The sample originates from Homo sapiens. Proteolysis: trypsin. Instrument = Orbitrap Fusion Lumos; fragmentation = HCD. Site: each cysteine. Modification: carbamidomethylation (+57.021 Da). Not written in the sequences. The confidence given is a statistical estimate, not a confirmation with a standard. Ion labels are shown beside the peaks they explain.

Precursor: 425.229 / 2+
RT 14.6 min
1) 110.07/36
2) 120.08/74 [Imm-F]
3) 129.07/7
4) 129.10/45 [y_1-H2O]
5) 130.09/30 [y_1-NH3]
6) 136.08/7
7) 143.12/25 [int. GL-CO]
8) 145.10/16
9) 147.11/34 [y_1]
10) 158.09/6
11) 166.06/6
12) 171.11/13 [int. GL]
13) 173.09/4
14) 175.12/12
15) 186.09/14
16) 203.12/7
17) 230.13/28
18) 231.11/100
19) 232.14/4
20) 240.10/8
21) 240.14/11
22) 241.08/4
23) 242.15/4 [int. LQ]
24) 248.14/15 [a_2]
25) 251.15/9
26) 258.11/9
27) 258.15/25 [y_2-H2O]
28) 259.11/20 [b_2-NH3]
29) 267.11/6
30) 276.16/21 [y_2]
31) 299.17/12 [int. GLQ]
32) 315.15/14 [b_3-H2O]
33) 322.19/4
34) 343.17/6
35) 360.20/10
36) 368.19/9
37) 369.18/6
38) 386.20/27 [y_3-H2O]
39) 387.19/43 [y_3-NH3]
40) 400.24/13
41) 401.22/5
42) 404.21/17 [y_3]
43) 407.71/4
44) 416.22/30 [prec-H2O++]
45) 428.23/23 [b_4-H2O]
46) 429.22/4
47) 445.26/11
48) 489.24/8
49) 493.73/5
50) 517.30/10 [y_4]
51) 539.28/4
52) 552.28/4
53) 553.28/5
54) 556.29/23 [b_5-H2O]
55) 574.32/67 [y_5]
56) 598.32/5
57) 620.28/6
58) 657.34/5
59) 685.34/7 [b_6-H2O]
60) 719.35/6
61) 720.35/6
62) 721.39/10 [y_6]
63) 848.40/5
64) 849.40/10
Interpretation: QFGLQEK - near certain, 99%
Explained intensity: 57% | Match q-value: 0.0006 | Protein's organism: Homo sapiens | Precursor neutral mass: 848.443 Da | Residues whose order the peaks leave open: none
Probably mixed in: TAIHEVMEQGR/3 at m/z 424.21, with 173.09 b_2 | 175.12 y_1 | 232.14 y_2 | 360.20 y_3 | 489.24 y_4 | 552.28 b_5 | 620.28 y_5 | 719.35 y_6 | 848.40 y_7